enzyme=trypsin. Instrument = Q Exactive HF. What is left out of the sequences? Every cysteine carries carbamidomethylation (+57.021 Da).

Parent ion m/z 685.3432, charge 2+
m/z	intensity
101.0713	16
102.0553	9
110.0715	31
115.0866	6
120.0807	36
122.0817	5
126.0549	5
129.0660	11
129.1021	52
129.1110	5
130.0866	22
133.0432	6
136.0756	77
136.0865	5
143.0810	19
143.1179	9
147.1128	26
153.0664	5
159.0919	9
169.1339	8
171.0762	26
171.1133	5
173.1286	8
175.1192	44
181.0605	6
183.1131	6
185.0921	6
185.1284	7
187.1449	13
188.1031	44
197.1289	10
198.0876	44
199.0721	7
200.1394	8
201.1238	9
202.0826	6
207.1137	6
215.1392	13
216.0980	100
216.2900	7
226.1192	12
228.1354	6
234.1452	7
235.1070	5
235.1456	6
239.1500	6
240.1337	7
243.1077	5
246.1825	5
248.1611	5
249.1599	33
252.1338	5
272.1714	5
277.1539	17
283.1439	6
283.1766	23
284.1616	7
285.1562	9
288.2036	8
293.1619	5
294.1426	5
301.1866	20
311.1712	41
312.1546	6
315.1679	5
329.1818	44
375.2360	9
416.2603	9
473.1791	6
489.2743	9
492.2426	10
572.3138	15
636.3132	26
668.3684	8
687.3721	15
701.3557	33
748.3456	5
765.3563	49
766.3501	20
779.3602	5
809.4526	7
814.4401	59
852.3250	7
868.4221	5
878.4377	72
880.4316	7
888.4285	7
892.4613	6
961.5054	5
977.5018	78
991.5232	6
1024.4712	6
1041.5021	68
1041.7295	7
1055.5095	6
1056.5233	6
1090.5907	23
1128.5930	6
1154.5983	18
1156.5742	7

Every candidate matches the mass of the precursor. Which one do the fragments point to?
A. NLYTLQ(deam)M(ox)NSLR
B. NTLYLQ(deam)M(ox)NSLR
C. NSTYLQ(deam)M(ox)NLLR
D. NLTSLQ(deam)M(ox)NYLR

Answer: B (NTLYLQ(deam)M(ox)NSLR). Looking at matched b and y ions, we get 9 for A, 12 for B, 3 for C and 5 for D.

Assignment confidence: near certain, 98%
Labelled peaks: b2 216.10, y8-CH4SO 977.50, imm Y 136.08, y7 878.44, y8 1041.50, y7-CH4SO 814.44, y6 765.36, b2-H2O 198.09, a2 188.10, b3 329.18, y1 175.12, b3-H2O 311.17, internal LY-CO 249.16, y6-CH4SO 701.36, y5 636.31, y9-CH4SO 1090.59, a3 301.19, y9 1154.60, internal LY 277.15, y5-CH4SO 572.31, internal TL-CO 187.14, internal TL 215.14, internal TL-H2O 197.13, b4 492.24, y3 375.24, internal SL 201.12, y4 489.27, internal SL-CO 173.13, y2 288.20, b2-NH3 199.07, internal NS 202.08, internal SL-H2O 183.11, b3-NH3 312.15, y8-NH3 1024.47, internal NSL 315.17